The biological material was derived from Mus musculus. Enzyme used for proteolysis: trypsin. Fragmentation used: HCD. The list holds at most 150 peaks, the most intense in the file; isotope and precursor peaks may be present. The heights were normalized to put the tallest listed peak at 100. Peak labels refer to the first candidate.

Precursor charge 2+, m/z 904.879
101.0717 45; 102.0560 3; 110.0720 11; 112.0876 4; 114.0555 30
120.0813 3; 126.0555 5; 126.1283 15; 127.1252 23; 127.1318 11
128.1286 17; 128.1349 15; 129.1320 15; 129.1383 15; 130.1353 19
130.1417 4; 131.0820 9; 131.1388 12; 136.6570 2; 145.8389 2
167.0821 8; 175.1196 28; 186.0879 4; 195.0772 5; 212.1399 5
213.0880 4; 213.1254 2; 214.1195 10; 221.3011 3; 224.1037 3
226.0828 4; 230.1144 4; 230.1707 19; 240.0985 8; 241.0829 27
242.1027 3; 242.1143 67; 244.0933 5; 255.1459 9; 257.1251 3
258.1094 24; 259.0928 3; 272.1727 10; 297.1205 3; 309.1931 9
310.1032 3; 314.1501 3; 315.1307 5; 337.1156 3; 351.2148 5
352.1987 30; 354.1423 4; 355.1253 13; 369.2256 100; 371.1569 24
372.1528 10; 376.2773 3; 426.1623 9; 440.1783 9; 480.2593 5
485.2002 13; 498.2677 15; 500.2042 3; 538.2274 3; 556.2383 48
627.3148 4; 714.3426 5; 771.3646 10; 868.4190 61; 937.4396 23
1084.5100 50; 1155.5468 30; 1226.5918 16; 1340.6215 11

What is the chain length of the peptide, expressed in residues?
Its length is 16 residues.

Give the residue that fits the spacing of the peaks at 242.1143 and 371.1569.
Observed difference: 129.0426. Matching residue: glutamate (E). Residue mass: 129.0426.

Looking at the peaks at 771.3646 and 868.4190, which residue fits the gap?
The spacing comes out at 97.0544. That corresponds to proline (P), residue mass 97.0528.

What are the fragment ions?
y1 +R	175.1196
y2 +P	272.1727
y3 +P	369.2256
y4 +E	498.2677
y5 +E	627.3148
y6 +S	714.3426
y7 +G	771.3646
y8 +P	868.4190
b1 +[Acetyl]-A	114.0555
b2 +Q	242.1143
b3 +E	371.1569
b4 +N	485.2002
b5 +A	556.2383
y2-NH3	255.1459
y3-H2O	351.2148
y3-NH3	352.1987
y4-H2O	480.2593
y9-H3PO4	937.4396
y10-H3PO4	1084.5100
y11-H3PO4	1155.5468
y12-H3PO4	1226.5918
y13-H3PO4	1340.6215
b2-H2O	224.1037
b5-H2O	538.2274
a2	214.1195
internal-NA	186.0879
internal-EN-H2O	226.0828
internal-QE-CO	230.1144
internal-QE-H2O	240.0985
internal-EE-H2O	241.0829
internal-EN	244.0933
internal-NAA	257.1251
internal-QE	258.1094
internal-EE	259.0928
internal-ENA-H2O	297.1205
internal-ENA	315.1307
internal-QEN-H2O	354.1423
internal-QEN	372.1528
internal-PGSEE	500.2042
imm Q	101.0717
imm E	102.0560
imm R-NH3	112.0876
imm F	120.0813
reporter ion	126.1283
reporter ion	127.1252
reporter ion	127.1318
reporter ion	128.1286
reporter ion	128.1349
reporter ion	129.1320
reporter ion	129.1383
reporter ion	130.1353
reporter ion	130.1417
reporter ion	131.1388

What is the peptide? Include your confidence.
[Acetyl]-AQENAAFS[Phospho]PGSEEPPR
ID confidence: 99%
Also possible: n/a

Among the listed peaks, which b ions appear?
b1, b2, b3, b4 and b5.

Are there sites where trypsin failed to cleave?
None were missed.

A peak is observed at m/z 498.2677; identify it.
m/z 498.2677 is labelled y4, which refers to the last 4 residues (EPPR), charge 1+.